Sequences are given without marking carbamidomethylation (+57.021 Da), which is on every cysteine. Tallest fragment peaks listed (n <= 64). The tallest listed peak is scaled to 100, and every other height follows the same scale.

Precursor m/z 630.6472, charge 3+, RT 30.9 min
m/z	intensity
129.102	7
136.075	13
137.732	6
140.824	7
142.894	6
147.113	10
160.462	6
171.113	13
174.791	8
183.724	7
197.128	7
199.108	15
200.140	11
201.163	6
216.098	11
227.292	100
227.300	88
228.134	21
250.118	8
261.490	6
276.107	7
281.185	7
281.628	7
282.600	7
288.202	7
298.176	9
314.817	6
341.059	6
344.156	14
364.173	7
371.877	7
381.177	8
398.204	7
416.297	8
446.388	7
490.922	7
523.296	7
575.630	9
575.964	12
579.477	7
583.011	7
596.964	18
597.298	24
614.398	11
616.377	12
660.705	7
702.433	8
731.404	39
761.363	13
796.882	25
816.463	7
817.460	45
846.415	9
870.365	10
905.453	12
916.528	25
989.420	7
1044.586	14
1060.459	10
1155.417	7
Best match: TPVAQM(ox)TEDAVDAERLK (confident, 99%)
Mods: oxidation on M6 | Calculated mass: 1888.9200 Da | Precursor error: -0.1 ppm | Share of listed intensity explained: 28% | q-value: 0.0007 | Protein: Complement C3 (C3, P01024) | Observed mass: 1888.920 Da | Order taken from the database: Q5-D9, A13-E14, R15-L16
Peak identities:
129.102	7	y_1-H2O
136.075	13	?
137.732	6	?
140.824	7	?
142.894	6	?
147.113	10	y_1
160.462	6	?
171.113	13	a_2
174.791	8	?
183.724	7	?
197.128	7	?
199.108	15	b_2
200.140	11	y_3-NH3++
201.163	6	?
216.098	11	?
227.292	100	?
227.300	88	?
228.134	21	?
250.118	8	?
261.490	6	?
276.107	7	?
281.185	7	?
281.628	7	?
282.600	7	?
288.202	7	?
298.176	9	b_3
314.817	6	?
341.059	6	?
344.156	14	?
364.173	7	?
371.877	7	?
381.177	8	?
398.204	7	?
416.297	8	y_3
446.388	7	?
490.922	7	?
523.296	7	?
575.630	9	?
575.964	12	?
579.477	7	?
583.011	7	?
596.964	18	y_16+++
597.298	24	y_16+++ isotope
614.398	11	?
616.377	12	y_5
660.705	7	?
702.433	8	?
731.404	39	y_6
761.363	13	y_13++
796.882	25	y_14++
816.463	7	?
817.460	45	?
846.415	9	y_15++
870.365	10	?
905.453	12	?
916.528	25	?
989.420	7	b_9
1044.586	14	?
1060.459	10	b_10
1155.417	7	?

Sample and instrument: The sample was taken from Homo sapiens. Enzyme: trypsin. How were the spectra acquired? On Orbitrap Exploris 480, using HCD.